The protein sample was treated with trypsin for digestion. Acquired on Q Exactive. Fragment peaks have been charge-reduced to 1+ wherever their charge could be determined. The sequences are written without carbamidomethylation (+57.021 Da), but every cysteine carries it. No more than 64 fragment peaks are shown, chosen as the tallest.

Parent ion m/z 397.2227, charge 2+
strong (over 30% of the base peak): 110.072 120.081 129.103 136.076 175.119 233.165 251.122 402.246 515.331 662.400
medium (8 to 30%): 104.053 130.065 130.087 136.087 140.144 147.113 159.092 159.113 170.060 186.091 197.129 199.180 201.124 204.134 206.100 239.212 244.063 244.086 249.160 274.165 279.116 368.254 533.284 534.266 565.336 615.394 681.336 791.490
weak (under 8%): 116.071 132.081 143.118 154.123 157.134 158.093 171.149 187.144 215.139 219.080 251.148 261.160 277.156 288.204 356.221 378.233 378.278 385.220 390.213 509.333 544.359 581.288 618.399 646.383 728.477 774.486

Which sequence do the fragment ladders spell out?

The uncharged mass of the precursor at m/z 397.2227 (2+) is 792.431 Da.

From a start of water plus a proton (19.018), the y ions read from the C-terminal end:
y1 175.119: +156.101 = R
y2 288.204: +113.085 = L/I
y ion 402.246: +114.042 = a gap consistent with N, or G + G
y ion 515.331: +113.085 = L/I
y ion 662.400: +147.069 = F
The gap from the last y ion to the whole peptide (MH+) is 131.04, which corresponds to M

That gives MFL(114.042 Da)LR; these steps do not settle the rest. L = Leu or Ile.

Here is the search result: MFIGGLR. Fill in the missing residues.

Gap 114.042 -> GG (114.043)
Whole peptide: calculated 792.432 Da, measured 792.431.

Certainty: 98%
Fragment matches: 175.119 [y1+], 288.204 [y2+], 402.246 [y4+], 515.331 [y5+], 662.400 [y6+], 279.116 [b2+], 158.093 [y1-NH3+], 385.220 [y4-NH3+], 251.122 [a2+], 104.053 [immonium M], 120.081 [immonium F]